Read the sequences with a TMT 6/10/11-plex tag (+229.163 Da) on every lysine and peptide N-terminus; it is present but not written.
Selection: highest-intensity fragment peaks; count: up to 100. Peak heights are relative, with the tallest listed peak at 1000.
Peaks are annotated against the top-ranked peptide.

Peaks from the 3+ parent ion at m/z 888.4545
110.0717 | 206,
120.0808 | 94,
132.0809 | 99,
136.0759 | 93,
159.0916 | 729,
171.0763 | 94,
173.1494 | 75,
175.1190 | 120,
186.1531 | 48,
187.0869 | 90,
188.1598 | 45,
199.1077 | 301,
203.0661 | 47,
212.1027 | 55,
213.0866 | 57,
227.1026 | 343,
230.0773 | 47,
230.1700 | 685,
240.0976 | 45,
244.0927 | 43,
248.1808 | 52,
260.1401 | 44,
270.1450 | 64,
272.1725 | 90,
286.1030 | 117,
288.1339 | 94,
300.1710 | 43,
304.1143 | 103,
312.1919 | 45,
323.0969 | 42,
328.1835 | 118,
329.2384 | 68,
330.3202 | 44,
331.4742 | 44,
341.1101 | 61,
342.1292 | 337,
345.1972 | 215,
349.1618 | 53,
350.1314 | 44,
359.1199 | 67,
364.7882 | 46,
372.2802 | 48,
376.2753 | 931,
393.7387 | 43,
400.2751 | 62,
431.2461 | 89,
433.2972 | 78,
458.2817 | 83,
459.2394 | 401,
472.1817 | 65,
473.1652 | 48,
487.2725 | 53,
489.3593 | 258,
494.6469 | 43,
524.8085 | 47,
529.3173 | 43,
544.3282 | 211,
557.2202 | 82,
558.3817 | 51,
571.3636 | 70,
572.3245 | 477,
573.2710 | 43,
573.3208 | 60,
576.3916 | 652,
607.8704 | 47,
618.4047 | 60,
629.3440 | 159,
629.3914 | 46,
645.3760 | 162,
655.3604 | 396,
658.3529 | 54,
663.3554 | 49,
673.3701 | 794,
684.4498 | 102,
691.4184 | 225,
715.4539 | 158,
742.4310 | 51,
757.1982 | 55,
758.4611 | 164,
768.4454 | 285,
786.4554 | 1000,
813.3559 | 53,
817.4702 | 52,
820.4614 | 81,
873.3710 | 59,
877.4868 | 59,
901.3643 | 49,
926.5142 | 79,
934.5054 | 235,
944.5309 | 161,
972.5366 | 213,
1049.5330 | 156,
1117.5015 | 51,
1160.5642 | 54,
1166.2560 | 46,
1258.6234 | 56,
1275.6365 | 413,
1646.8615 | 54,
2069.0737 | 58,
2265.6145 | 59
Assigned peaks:
376.2753  y1
489.3593  y2
576.3916  y3
691.4184  y4
820.4614  y5
877.4868  y6
934.5054  y7
1049.5330  y8
345.1972  b1
459.2394  b2
572.3245  b3
673.3701  b4
786.4554  b5
972.5366  b6
1275.6365  b9
558.3817  y3-H2O
1160.5642  y9-H2O
655.3604  b4-H2O
768.4454  b5-H2O
1258.6234  b9-NH3
431.2461  a2
544.3282  a3
645.3760  a4
758.4611  a5
199.1077  internal PE-CO
203.0661  internal SD
227.1026  internal PE
230.0773  internal DGG
244.0927  internal GGE
260.1401  internal WT-CO
286.1030  internal TSD-H2O
288.1339  internal WT
300.1710  internal LW
304.1143  internal TSD
342.1292  internal PED
359.1199  internal EDGG
159.0916  immonium W
230.1700  cleaved tag
Best hit: DNLTLWTSDLPEDGGEDSIK (99%)
Mods: only the fixed ones
Elemental formula: C110[13C]8H185N25[15N]2O42
Bond coverage: 15 of 19
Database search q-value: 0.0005
From protein: Growth-regulating factor 12 (KIW84_023781, A0A9D4YDV1)
Precursor neutral mass: 2662.342 Da
Residues the ladder does not order: T7-D9, L10-E12

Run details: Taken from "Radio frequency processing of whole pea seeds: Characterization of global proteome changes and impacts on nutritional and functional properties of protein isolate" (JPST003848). The analysed material came from Lathyrus oleraceus subsp. oleraceus. Recorded for this sample: material: seed protein isolate. The digestion used trypsin. MS instrument: Q Exactive | fragmentation: HCD.